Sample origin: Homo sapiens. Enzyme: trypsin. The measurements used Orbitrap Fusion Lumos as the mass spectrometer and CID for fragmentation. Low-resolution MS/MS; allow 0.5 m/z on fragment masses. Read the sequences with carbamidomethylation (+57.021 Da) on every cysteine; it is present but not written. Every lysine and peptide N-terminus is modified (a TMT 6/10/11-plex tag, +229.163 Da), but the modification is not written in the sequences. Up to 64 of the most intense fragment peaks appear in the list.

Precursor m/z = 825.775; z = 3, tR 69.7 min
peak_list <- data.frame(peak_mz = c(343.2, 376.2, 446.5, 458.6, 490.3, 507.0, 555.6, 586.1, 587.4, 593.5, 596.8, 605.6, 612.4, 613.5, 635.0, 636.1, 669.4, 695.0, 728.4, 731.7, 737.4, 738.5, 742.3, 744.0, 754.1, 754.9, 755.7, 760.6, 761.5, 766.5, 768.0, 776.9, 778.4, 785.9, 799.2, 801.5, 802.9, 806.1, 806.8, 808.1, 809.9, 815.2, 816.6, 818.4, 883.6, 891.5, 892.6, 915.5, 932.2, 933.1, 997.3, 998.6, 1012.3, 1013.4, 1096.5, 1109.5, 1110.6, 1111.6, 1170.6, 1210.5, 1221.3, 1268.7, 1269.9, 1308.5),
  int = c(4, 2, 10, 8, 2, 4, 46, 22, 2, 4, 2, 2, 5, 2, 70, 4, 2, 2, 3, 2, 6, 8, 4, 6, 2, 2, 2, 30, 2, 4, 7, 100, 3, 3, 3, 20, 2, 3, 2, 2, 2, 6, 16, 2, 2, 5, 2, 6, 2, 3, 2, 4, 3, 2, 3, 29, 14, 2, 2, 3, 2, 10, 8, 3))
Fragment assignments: [(343.2, "b1"), (376.2, "y1"), (446.5, "b6-98^2"), (555.6, "y9^2"), (612.4, "b3"), (613.5, "b3 13C"), (635.0, "b9-98^2"), (744.0, "y12^2"), (778.4, "y13-98^2"), (801.5, "y6-17"), (818.4, "y6"), (883.6, "y15-98^2"), (891.5, "b6-98"), (892.6, "b6-98 13C"), (915.5, "y7"), (1109.5, "y9"), (1110.6, "y9 13C"), (1268.7, "b9-98"), (1269.9, "b9-98 13C")]
Best match: LLRPLS[Phospho]PVT[Phospho]PPPPNSGSK (99%)
Chemical formula: C100[13C]8H183N25[15N]2O34P2
Monoisotopic mass: 2474.3105 Da
Intensity explained: 45%
Protein: Histone-lysine N-methyltransferase SETD5 (SETD5, Q9C0A6)
Location: 847-864
Organism: Homo sapiens
Neutral mass: 2474.303 Da